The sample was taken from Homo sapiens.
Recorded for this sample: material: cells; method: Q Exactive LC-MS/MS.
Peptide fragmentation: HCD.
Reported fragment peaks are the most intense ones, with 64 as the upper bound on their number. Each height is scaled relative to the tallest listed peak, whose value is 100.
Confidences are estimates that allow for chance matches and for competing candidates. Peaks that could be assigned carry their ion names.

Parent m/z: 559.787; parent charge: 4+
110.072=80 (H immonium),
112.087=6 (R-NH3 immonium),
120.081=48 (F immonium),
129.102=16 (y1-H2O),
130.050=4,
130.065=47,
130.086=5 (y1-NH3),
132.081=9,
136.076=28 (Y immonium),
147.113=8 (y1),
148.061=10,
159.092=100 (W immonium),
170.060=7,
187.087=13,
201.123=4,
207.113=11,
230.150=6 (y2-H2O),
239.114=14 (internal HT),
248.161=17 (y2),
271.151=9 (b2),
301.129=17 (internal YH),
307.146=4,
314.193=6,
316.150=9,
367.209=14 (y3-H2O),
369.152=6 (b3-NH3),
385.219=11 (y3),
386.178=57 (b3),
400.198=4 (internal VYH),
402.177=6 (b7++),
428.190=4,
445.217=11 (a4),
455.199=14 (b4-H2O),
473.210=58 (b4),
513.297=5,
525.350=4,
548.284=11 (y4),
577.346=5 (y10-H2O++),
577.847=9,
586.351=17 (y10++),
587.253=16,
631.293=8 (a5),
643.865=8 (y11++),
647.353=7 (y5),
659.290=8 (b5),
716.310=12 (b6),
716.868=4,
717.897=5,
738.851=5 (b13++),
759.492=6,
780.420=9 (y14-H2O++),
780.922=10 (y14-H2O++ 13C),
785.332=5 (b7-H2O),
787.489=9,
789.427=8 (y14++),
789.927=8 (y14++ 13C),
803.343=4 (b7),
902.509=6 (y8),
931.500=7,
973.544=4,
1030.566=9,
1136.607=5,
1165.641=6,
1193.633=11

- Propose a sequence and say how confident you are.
  RNDSWGSFDLRAAIVYHTK - 0.99

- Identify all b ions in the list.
  b2, b3, b4, b5, b6, b7 and b13.